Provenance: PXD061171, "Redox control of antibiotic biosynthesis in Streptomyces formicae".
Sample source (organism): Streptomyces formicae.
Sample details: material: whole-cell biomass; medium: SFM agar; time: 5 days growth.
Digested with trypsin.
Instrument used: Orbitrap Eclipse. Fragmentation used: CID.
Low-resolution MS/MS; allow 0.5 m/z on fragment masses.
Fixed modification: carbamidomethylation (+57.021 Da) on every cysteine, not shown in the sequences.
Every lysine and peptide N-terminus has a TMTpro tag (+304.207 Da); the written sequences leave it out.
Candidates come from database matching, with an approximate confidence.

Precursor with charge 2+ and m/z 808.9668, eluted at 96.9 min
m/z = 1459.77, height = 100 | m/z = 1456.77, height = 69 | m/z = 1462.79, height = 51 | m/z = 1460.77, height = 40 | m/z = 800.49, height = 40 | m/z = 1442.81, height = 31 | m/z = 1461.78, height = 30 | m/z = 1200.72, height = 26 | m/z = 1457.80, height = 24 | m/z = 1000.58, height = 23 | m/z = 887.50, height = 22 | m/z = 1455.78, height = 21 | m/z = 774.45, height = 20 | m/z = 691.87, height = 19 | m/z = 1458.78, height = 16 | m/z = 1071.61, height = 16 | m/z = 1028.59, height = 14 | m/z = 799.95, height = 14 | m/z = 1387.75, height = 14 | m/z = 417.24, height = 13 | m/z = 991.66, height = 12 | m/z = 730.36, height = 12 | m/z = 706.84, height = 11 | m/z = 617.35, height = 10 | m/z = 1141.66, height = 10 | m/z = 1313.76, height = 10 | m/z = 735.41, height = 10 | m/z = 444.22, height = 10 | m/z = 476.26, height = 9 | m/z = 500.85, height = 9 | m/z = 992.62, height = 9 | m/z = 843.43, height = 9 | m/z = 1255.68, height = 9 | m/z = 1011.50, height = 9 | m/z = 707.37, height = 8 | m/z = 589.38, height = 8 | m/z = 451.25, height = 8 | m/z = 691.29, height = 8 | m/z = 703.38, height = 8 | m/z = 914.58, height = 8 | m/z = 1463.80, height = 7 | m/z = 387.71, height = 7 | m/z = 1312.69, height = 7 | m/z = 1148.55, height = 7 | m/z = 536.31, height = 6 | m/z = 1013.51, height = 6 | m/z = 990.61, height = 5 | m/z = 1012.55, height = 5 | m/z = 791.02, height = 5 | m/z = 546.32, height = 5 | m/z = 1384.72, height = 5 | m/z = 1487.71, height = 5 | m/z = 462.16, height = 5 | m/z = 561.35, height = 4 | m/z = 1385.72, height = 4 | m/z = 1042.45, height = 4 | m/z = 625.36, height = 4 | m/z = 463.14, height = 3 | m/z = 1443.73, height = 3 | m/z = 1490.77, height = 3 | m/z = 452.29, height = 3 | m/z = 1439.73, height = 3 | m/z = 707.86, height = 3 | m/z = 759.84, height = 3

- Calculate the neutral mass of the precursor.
  1615.919 Da, the result of (m/z minus 1.00728) times 2.

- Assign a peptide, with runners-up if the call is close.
  GNLNALLAELER
Conf.: secure, 99%
Other possibilities: none

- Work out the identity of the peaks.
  {"417.24": "y3", "476.26": "b2", "546.32": "y4", "561.35": "a3", "589.38": "b3", "617.35": "y5", "703.38": "b4", "730.36": "y6", "774.45": "b5", "799.95": "precursor-H2O^2", "843.43": "y7", "887.50": "b6", "914.58": "y8", "1000.58": "b7", "1011.50": "y9-NH3", "1012.55": "y9-NH3 M+1", "1028.59": "y9", "1071.61": "b8", "1141.66": "y10", "1200.72": "b9", "1255.68": "y11", "1313.76": "b10", "1442.81": "b11", "1443.73": "b11 M+1"}

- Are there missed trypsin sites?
  The peptide contains none.

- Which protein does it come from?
  Putative aminotransferase (KY5_6710c, A0A291QJI4), residues 341 to 352.